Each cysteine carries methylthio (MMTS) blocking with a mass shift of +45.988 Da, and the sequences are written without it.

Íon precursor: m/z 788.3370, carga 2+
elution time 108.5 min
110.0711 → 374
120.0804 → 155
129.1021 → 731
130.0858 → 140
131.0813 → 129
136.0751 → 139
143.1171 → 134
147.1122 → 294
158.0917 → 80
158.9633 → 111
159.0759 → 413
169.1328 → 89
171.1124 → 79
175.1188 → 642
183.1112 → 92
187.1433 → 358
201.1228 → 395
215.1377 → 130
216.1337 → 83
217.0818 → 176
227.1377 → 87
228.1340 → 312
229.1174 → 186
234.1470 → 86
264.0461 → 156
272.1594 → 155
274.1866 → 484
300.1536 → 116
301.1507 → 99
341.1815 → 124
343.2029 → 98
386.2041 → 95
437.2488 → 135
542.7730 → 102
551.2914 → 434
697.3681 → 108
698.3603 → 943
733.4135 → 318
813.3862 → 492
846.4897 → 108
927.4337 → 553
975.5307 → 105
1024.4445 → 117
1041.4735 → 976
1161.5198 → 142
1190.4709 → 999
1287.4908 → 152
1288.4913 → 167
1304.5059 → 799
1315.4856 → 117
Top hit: TGLNCNNDFNYVR - 0.99
Monoisotopic mass: 1574.6606 Da | Precursor error: -0.7 ppm | Explained intensity: 65% | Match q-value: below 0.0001 | Precursor neutral mass: 1574.659 Da | Order taken from the database: T1-G2
Ions assigned:
110.0711 → 374 "?"
120.0804 → 155 "imm(F)"
129.1021 → 731 "?"
130.0858 → 140 "?"
131.0813 → 129 "a2"
136.0751 → 139 "imm(Y)"
143.1171 → 134 "internal GL-CO"
147.1122 → 294 "?"
158.0917 → 80 "y1-NH3"
158.9633 → 111 "?"
159.0759 → 413 "b2"
169.1328 → 89 "?"
171.1124 → 79 "internal GL"
175.1188 → 642 "y1"
183.1112 → 92 "?"
187.1433 → 358 "?"
201.1228 → 395 "?"
215.1377 → 130 "?"
216.1337 → 83 "?"
217.0818 → 176 "?"
227.1377 → 87 "?"
228.1340 → 312 "internal LN"
229.1174 → 186 "?"
234.1470 → 86 "?"
264.0461 → 156 "internal NC"
272.1594 → 155 "b3"
274.1866 → 484 "y2"
300.1536 → 116 "?"
301.1507 → 99 "?"
341.1815 → 124 "?"
343.2029 → 98 "?"
386.2041 → 95 "b4"
437.2488 → 135 "y3"
542.7730 → 102 "?"
551.2914 → 434 "y4"
697.3681 → 108 "?"
698.3603 → 943 "y5"
733.4135 → 318 "?"
813.3862 → 492 "y6"
846.4897 → 108 "?"
927.4337 → 553 "y7"
975.5307 → 105 "?"
1024.4445 → 117 "y8-NH3"
1041.4735 → 976 "y8"
1161.5198 → 142 "?"
1190.4709 → 999 "y9"
1287.4908 → 152 "y10-NH3"
1288.4913 → 167 "y10-NH3 iso1"
1304.5059 → 799 "y10"
1315.4856 → 117 "?"

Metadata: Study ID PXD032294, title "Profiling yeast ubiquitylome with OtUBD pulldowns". Sample from Saccharomyces cerevisiae. The sample: material: whole cell lysate, affinity pulldown eluate; medium: YPD; time: mid-exponential phase. Peptides were produced with trypsin as the protease. Recorded on Q Exactive.